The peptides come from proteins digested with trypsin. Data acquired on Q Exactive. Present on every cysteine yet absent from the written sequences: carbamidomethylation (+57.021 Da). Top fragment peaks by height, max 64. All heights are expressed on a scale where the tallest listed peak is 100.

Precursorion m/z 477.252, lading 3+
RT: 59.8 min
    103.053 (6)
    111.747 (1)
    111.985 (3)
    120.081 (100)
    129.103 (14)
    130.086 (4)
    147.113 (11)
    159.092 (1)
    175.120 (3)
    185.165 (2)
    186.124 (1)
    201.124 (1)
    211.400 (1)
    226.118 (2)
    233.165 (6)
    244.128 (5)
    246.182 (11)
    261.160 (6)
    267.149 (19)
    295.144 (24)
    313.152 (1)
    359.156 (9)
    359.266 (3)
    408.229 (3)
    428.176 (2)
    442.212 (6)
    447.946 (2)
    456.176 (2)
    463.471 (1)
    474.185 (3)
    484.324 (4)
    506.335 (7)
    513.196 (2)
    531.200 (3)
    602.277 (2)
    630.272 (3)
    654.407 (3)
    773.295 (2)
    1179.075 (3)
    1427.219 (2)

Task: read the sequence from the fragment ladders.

Taking the precursor at m/z 477.252 with its charge of 3+, we get a neutral mass of 1428.734 Da.

The y series goes from the C-terminus, and its starting value is water plus a proton (19.018):
y1 147.113: +128.095 = K
y2 246.182: +99.069 = V
y3 359.266: +113.084 = L/I
y4 506.335: +147.069 = F
Beyond the last y ion, up to the whole peptide (MH+): 923.41 = a gap of unknown composition

Stepping through the b ions from the N-terminus, beginning from a proton (1.007):
b2 244.128: +243.121 = a gap (could be D + K, or G + W, or R + S, in either order)
b3 359.156: +115.028 = D
b4 474.185: +115.029 = D
b5 531.200: +57.015 = G
b6 630.272: +99.072 = V

The complement of y 506.335 lies 294.14 from b 630.272: tentatively F + F

Together the steps give [243.121]DDGV[294.14]FLVK, with each open stretch written as its mass. Mass does not tell L from I, so L stands for either.

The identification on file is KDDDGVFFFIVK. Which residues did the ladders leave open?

243.121 = KD (calculated 243.122)
294.14 = FF (calculated 294.137)
Total: 1428.729 Da calculated, 1428.734 Da from the precursor.

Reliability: almost certain, 99%
Identified fragments: 120.081: imm F, 129.103: y1-H2O+, 130.086: y1-NH3+, 147.113: y1+, 226.118: b2-H2O+, 233.165: internal-FI-CO, 244.128: b2+, 246.182: y2+, 261.160: internal-FI, 267.149: internal-FF-CO, 295.144: internal-FF, 359.156: b3+, 359.266: y3+, 408.229: internal-FFI, 442.212: internal-FFF, 456.176: b4-H2O+, 474.185: b4+, 506.335: y4+, 513.196: b5-H2O+, 531.200: b5+, 602.277: a6+, 630.272: b6+